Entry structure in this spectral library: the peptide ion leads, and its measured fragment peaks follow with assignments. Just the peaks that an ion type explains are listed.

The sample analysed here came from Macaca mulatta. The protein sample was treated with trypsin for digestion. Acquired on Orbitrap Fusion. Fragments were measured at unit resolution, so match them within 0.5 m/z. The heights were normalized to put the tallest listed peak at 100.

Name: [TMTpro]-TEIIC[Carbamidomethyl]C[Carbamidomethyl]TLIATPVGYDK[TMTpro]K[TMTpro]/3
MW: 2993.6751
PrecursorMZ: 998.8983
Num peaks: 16
442.30 15 y2²⁺
648.40 54 b3
708.36 46 y7²⁺
761.42 29 b4
794.41 22 y9²⁺
850.60 21 y10²⁺
921.50 16 b5
1218.70 16 y5
1295.67 20 b8
1296.54 17 b8 M+1
1408.73 26 b9
1414.82 100 y7
1415.78 90 y7 M+1
1515.80 23 y8
1580.78 16 b11
1586.95 20 y9
Confidence: very high

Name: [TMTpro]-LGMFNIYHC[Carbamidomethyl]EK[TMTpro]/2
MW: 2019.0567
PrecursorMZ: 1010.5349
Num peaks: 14
451.36 31 y1
580.31 31 y2
740.40 71 y3
867.47 34 b5
877.42 95 y4
980.51 100 b6
981.40 44 b6 M+1
1040.50 69 y5
1143.55 79 b7
1144.58 31 b7 M+1
1267.59 24 y7
1280.67 49 b8
1569.68 30 b10
1602.55 46 y10
Confidence: very high

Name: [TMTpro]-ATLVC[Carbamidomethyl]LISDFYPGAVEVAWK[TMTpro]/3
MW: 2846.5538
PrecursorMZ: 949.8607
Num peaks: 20
451.32 100 y1
452.35 39 y1 M+1
637.44 97 y2
708.45 55 y3
712.85 33 b10²⁺ or y10²⁺
794.51 39 b11²⁺
807.47 26 y4
843.03 62 b12²⁺
907.06 36 b14²⁺
936.45 29 y5
1020.99 34 b16²⁺
1035.64 34 y6
1070.53 33 b17²⁺
1075.59 26 b7
1106.21 55 b18²⁺
1106.71 65 y7
1260.74 78 y9
1424.74 29 b10
1587.83 72 b11
1588.72 26 b11 M+1
Confidence: very high

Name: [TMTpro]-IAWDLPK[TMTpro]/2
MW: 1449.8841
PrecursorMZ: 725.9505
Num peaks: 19
390.33 10 a1
418.31 33 b1
451.25 18 y1
489.32 25 b2
548.31 90 y2
643.40 7 y3-H2O
661.44 78 y3
675.40 17 b3
716.95 6 prec-H2O²⁺
776.41 23 y4
790.39 100 b4
791.35 19 b4 M+1
903.48 64 b5
904.52 15 b5 M+1
962.52 24 y5
963.50 6 y5 M+1
972.52 14 a6
1033.57 46 y6
1034.54 14 y6 M+1
Confidence: very high